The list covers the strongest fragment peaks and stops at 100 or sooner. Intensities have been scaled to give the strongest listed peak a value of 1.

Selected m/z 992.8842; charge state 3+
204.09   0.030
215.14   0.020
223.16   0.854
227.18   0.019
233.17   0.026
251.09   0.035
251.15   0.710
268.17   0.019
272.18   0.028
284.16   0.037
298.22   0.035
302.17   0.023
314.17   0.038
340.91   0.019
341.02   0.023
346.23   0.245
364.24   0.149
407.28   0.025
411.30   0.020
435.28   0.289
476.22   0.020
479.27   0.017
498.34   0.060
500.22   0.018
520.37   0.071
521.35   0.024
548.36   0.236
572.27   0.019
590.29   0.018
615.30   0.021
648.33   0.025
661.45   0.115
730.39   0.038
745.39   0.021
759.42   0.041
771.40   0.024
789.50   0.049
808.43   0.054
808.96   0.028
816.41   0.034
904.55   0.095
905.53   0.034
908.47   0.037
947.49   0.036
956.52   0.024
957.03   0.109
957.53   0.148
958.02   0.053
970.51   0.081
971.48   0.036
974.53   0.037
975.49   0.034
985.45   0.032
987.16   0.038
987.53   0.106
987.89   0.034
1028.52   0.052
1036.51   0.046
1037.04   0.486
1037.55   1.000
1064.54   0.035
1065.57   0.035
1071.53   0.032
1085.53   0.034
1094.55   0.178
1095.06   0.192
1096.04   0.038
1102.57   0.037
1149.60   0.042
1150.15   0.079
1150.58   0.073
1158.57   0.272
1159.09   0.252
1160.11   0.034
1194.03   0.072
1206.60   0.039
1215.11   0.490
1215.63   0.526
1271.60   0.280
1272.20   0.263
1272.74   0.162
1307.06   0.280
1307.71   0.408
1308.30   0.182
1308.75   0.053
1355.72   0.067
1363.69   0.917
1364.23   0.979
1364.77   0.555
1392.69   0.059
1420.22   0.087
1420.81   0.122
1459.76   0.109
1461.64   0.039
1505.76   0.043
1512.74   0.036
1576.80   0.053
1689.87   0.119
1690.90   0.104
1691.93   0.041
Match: HILAILQDC[Carbamidomethyl]PSLRPPIDHLC[Carbamidomethyl]ELLPR - 0.99
PTMs: carbamidomethylation on C9 and carbamidomethylation on C20
Elemental formula: C132H218N38O36S2
Calculated monoisotopic mass: 2975.5837 Da
Error: +15.8 ppm
Intensity explained: 44%
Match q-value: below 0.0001
Source protein: NADPH--cytochrome P450 reductase (POR, P16435)
Residues: 426-450
Taxon: Homo sapiens
Measured neutral mass: 2975.631 Da
Order not fixed by the main ion series: H1-I2, P10-L12, P14-D17, H18-E21, P24-R25
Ions assigned: y2 (272.18); y4 (498.34); y8 (1037.55); y12 (1459.76); y12²⁺ (730.39); y13²⁺ (808.43); y16²⁺ (957.03); y17²⁺ (1037.04); y18²⁺ (1094.55); y19²⁺ (1158.57); y20²⁺ (1215.11); b2 (251.15); b3 (364.24); b4 (435.28); b5 (548.36); b6 (661.45); b7 (789.50); b9 (1064.54); b13²⁺ (759.42); b17²⁺ (970.51); y17-NH3²⁺ (1028.52); y18-H2O²⁺ (1085.53); y20-NH3²⁺ (1206.60); b3-H2O (346.23); a2 (223.16); internal IDHL (479.27); y16²⁺ M+1 (957.53)

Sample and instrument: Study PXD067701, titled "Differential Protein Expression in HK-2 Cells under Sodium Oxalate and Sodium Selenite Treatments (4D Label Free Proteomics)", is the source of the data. This one is from Homo sapiens. Experimental condition: strain: HK-2; material: cells. Proteins were digested with trypsin. The instrument was Q Exactive, and the fragmentation method was HCD.